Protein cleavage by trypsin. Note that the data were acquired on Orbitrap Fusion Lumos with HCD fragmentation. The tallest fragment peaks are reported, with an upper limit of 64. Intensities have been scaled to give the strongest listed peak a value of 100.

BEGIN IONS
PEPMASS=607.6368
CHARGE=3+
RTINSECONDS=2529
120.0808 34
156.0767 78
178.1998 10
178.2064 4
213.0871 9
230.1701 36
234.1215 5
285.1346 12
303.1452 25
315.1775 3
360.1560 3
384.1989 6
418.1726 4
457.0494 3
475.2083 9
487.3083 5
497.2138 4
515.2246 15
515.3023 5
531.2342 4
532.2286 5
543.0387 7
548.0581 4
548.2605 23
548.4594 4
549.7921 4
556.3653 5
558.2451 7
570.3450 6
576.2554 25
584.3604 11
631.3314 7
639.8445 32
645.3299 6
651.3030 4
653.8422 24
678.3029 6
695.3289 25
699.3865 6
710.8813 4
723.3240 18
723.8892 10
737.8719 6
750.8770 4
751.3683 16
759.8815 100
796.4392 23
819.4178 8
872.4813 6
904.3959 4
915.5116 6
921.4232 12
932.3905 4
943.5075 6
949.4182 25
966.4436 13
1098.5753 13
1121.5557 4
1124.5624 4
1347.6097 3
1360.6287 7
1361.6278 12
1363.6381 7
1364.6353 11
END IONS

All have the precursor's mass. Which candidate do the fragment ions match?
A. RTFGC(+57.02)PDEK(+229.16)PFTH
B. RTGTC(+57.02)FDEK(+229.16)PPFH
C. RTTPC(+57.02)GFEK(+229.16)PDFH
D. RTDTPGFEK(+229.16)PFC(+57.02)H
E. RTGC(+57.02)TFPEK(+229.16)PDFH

E; RTGC(+57.02)TFPEK(+229.16)PDFH. Matched b and y ion counts: 1 for A, 8 for B, 9 for C, 2 for D and 14 for E.

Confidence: confident
Peak identities: 156.0767 = y1, 303.1452 = y2, 418.1726 = y3, 515.2246 = y4, 872.4813 = y5, 1098.5753 = y7, 549.7921 = y7^2+, 315.1775 = b3, 475.2083 = b4, 576.2554 = b5, 723.3240 = b6, 949.4182 = b8, 653.8422 = b9^2+, 759.8815 = b11^2+, 285.1346 = y2-H2O, 497.2138 = y4-H2O, 558.2451 = b5-H2O, 932.3905 = b8-NH3, 645.3299 = b9-NH3^2+, 750.8770 = b11-H2O^2+, 751.3683 = b11-NH3^2+, 548.2605 = a5, 695.3289 = a6, 921.4232 = a8, 213.0871 = internal PD, 360.1560 = internal PDF, 487.3083 = internal EK(+229.16), 570.3450 = internal K(+229.16)PD, 584.3604 = internal PEK(+229.16), 699.3865 = internal EK(+229.16)PD, 796.4392 = internal PEK(+229.16)PD, 943.5075 = internal PEK(+229.16)PDF, 120.0808 = F immonium, 230.1701 = tag ion